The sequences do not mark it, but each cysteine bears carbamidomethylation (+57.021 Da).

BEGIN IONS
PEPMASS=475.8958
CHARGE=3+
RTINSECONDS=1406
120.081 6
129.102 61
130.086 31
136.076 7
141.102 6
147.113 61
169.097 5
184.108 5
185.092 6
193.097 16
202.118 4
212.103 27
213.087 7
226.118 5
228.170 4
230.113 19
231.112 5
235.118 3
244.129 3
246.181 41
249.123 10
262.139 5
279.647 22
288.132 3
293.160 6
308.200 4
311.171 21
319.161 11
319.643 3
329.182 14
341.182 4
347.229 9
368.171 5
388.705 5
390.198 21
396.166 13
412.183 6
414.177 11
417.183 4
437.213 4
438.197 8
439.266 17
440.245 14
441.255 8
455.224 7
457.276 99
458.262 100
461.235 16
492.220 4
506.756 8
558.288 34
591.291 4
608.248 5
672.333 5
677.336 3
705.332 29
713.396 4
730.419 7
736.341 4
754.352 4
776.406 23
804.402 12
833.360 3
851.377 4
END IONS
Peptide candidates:
- EFHPDKNPAAGDK, 0.99
PTMs: none
Elemental formula: C62H92N18O21
Error: -2.0 ppm
Bond coverage: 8 of 12
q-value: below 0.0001
Protein match: DnaJ homolog subfamily A member 2-like (LOC113501015, A0A7E5WAV9)
Taxon: Trichoplusia ni
Stretches of unproven order: E1-H3, P4-K6
Peak annotations: 147.113 -> y1 +K, 262.139 -> y2 +D, 319.161 -> y3 +G, 390.198 -> y4 +A, 461.235 -> y5 +A, 558.288 -> y6 +P, 279.647 -> y6(2+), 672.333 -> y7 +N, 506.756 -> y10(2+) +PDK, 414.177 -> b3 +EFH, 754.352 -> b6 +PDK, 129.102 -> y1-H2O, 130.086 -> y1-NH3, 244.129 -> y2-H2O, 396.166 -> b3-H2O, 608.248 -> b5-H2O, 736.341 -> b6-H2O, 249.123 -> a2, 341.182 -> internal PDK, 412.183 -> internal PAAGD, 455.224 -> internal PDKN, 120.081 -> F immonium

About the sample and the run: The origin of the sample is Trichoplusia ni. Sample conditions: strain: High Five cells; material: purified recombinant human UBR4/KCMF1/CALM1 complex with copurified insect proteins; extract: HisTrap affinity and size-exclusion purification. The proteins were cleaved with trypsin. The mass spectrometer used was Orbitrap Exploris 480, with HCD as the fragmentation method.